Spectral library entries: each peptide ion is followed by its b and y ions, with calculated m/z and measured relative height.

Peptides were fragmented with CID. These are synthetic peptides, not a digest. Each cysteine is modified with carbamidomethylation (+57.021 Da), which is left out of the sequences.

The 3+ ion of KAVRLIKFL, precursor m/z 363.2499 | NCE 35
132.102: 4% "y1", 279.170: 9% "y2", 284.700: 3% "b5++", 317.220: 1% "y5++", 341.242: 7% "b6++", 405.290: 12% "b7++", 407.265: 2% "y3", 444.805: 22% "y7++"
478.824: 34% "b8++", 480.324: 100% "y8++", 681.477: 5% "b6"

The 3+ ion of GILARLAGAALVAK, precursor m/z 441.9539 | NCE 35
171.113: 4% "b2", 284.197: 2% "b3", 348.232: 7% "b7++", 412.261: 2% "b9++", 485.314: 1% "y10++", 501.340: 1% "y5", 520.832: 12% "y11++", 577.374: 100% "y12++"
629.398: 6% "y7"

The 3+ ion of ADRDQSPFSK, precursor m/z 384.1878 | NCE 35
147.113: 3% "y1", 187.071: 3% "b2", 229.603: 5% "b4++", 234.145: 3% "y2", 239.637: 53% "y4++", 283.153: 12% "y5++", 293.633: 10% "b5++", 337.149: 42% "b6++"
347.182: 5% "y6++", 458.199: 7% "b4", 459.209: 3% "b8++", 478.266: 100% "y4", 482.746: 10% "y8++", 502.725: 5% "b9++", 540.259: 15% "y9++", 565.298: 15% "y5"
586.258: 7% "b5", 673.290: 14% "b6"

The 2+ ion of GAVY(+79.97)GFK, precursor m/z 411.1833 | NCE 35
129.066: 9% "b2", 147.113: 3% "y1", 228.134: 14% "b3", 294.181: 17% "y2", 347.154: 100% "y5++", 351.203: 25% "y3", 382.673: 10% "y6++", 471.164: 16% "b4"
528.185: 4% "b5", 594.232: 73% "y4", 675.254: 4% "b6", 693.301: 64% "y5"

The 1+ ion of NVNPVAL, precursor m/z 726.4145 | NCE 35
214.119: 2% "b2", 328.162: 6% "b3", 399.260: 66% "y4", 425.214: 5% "b4", 513.303: 32% "y5", 524.283: 32% "b5", 595.320: 100% "b6", 612.372: 2% "y6"

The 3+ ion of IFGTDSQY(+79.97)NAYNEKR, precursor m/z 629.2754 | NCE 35
261.160: 8% "b2", 303.214: 2% "y2", 318.181: 1% "b3", 534.256: 2% "b5", 546.299: 1% "y4", 569.240: 1% "y8++", 621.288: 2% "b6", 676.785: 10% "y10++"
734.299: 9% "y11++", 784.823: 5% "y12++", 813.333: 100% "y13++", 886.867: 28% "y14++"

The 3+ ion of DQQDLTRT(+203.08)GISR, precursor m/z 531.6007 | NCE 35
244.093: 24% "b2", 372.151: 4% "b3", 429.209: 10% "b7++", 432.257: 2% "y4", 446.746: 8% "y6++", 487.178: 9% "b4", 497.270: 17% "y7++", 553.812: 19% "y8++"
600.262: 3% "b5", 611.325: 60% "y9++", 666.326: 4% "b10++", 675.355: 100% "y10++", 701.310: 2% "b6", 736.384: 8% "y5"

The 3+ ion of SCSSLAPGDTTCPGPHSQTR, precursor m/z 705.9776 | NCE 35
248.070: 2% "b2", 404.225: 1% "y3", 440.225: 1% "y8++", 535.218: 3% "b5", 570.764: 2% "y10++", 606.255: 9% "b6", 621.288: 2% "y11++", 678.802: 1% "y12++"
755.839: 100% "y14++", 791.357: 42% "y15++", 847.899: 8% "y16++", 879.443: 2% "y8", 891.415: 10% "y17++", 934.931: 28% "y18++"